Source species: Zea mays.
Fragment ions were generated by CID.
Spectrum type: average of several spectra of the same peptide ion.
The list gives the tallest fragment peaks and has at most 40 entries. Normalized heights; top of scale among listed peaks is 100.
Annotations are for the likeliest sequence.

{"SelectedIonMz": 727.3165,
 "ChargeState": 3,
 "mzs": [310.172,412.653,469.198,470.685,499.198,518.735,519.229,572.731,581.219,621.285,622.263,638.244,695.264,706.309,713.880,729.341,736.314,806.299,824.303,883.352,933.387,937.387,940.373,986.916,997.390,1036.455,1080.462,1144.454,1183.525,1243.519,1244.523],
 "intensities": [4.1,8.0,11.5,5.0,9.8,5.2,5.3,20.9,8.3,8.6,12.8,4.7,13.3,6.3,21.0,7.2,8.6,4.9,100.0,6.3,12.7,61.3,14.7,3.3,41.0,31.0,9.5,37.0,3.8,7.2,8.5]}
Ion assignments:
* 310.172 = y2 +YK
* 621.285 = y5 +SSH
* 736.314 = y6 +D
* 883.352 = y7 +M[Oxidation]
* 940.373 = y8 +G
* 470.685 = y8^2+
* 997.390 = y9 +G
* 499.198 = y9^2+
* 1144.454 = y10 +F
* 572.731 = y10^2+
* 1243.519 = y11 +V
* 622.263 = y11^2+
* 581.219 = b6
* 638.244 = b7 +G
* 695.264 = b8 +G
* 824.303 = b9 +E
* 412.653 = b9^2+
* 937.387 = b10 +I
* 469.198 = b10^2+
* 1036.455 = b11 +V
* 518.735 = b11^2+
* 1183.525 = b12 +F
* 933.387 = y9-CH4SO
* 1080.462 = y10-CH4SO
* 806.299 = b9-H2O
* 519.229 = b11^2+ M+1
* 1244.523 = y11 M+1
Candidate sequences: {"HAGEGEGGEIVFGGM[Oxidation]DSSHYK": "99%"}
Mods: oxidation on M15
Explained intensity: 92%
Backbone bonds with an ion: 12 of 20